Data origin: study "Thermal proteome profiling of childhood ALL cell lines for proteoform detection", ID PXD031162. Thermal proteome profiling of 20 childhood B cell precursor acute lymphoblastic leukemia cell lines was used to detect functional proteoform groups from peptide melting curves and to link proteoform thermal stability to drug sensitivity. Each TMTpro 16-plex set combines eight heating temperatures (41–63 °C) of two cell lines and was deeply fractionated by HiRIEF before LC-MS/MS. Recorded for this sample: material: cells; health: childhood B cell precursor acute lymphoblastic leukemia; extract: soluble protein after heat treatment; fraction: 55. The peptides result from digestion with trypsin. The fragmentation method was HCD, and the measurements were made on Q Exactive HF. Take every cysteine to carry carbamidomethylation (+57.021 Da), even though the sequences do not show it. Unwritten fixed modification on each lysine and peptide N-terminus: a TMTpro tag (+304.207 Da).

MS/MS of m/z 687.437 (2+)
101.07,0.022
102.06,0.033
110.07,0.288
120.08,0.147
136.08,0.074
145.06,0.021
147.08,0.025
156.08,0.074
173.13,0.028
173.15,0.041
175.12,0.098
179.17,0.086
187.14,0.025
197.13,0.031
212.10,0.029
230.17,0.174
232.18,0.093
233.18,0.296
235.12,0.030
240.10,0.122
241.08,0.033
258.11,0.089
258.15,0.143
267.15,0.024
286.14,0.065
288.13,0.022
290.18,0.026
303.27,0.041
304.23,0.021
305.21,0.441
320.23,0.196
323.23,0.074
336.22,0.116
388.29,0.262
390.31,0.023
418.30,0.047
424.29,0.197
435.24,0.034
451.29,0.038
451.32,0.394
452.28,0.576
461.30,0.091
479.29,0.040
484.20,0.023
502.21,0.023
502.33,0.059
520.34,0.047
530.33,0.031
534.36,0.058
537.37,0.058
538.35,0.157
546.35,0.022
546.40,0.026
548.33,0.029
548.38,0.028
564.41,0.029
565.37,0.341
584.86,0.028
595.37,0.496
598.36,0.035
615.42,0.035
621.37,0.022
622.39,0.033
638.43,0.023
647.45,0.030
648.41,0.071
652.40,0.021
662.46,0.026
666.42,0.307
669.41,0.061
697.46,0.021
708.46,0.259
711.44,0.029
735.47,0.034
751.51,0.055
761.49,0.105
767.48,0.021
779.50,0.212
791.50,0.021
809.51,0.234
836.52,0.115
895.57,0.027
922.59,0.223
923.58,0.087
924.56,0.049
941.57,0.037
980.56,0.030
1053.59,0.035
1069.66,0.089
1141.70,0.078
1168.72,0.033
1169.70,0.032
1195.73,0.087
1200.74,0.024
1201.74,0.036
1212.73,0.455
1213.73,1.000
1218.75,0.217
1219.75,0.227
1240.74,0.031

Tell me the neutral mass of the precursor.
It is 1372.859 Da, since (m/z − 1.00728) × 2 gives that value.

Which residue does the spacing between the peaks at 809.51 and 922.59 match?
A difference of 113.08 is observed; it matches leucine or isoleucine (L/I), residue mass 113.08.

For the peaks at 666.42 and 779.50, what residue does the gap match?
A gap of 113.08 fits leucine or isoleucine (L/I), residue mass 113.08.

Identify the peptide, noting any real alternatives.
FLTLGSK
How sure: 99%

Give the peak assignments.
immonium F (120.08) | internal LGS (258.15) | intact tag (305.21) | a1 (424.29) | y1 (451.32) | b1 (452.28) | y2-H2O (520.34) | a2 (537.37) | y2 (538.35) | b2 (565.37) | y3 (595.37) | a3 (638.43) | b3-H2O (648.41) | b3 (666.42) | y4 (708.46) | a4 (751.51) | b4-H2O (761.49) | b4 (779.50) | y5-H2O (791.50) | y5 (809.51) | b5 (836.52) | y6 (922.59)

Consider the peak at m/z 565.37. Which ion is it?
m/z 565.37 is assigned as b2, that is, the first 2 residues (FL), charge 1+.

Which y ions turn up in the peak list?
y1, y2, y3, y4, y5 and y6.

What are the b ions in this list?
b1, b2, b3, b4 and b5.

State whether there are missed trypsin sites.
None were missed.